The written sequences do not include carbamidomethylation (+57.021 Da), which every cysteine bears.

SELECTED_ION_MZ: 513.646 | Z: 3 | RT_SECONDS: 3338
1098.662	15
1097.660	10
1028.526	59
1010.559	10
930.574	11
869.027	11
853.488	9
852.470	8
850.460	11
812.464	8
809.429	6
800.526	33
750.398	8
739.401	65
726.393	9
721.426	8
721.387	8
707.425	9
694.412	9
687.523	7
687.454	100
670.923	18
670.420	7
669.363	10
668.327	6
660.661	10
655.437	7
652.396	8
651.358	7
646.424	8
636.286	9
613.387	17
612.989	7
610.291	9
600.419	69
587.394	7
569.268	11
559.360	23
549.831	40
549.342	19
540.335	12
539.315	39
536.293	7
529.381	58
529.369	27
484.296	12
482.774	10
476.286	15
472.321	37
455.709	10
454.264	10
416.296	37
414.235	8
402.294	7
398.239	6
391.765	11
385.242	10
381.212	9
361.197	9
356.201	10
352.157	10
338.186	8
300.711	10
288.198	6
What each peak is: y3 +LRK 416.30; y4 +I 529.38; y5 +A 600.42; y5²⁺ 300.71; y6 +S 687.45; y7 +I 800.53; y10 +PAE 1097.66; y10²⁺ 549.34; y11²⁺ +K 613.39; b5 539.32; b7 +AE 739.40; b8 +I 852.47; b10 +SA 1010.56; y6-NH3 670.42; y7-H2O²⁺ 391.77; y10-H2O²⁺ 540.34; b7-H2O 721.39; b7-H2O²⁺ 361.20; int(ISAI) 385.24
Peptide candidates:
1) AEIKPAEISAILRK (0.99)
Modified residues: none
Chemical formula: C69H123N19O20
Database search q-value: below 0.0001
Protein match: ATP synthase subunit alpha (atpA, A5FL34)
Position in protein: 2-15
Taxon: Flavobacterium johnsoniae
Precursor neutral mass: 1537.916 Da

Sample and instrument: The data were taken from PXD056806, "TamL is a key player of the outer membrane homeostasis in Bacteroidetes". Species: Flavobacterium johnsoniae. Sample conditions: medium: CYE medium. The proteins underwent trypsin digestion. What were the spectra measured on? timsTOF Pro.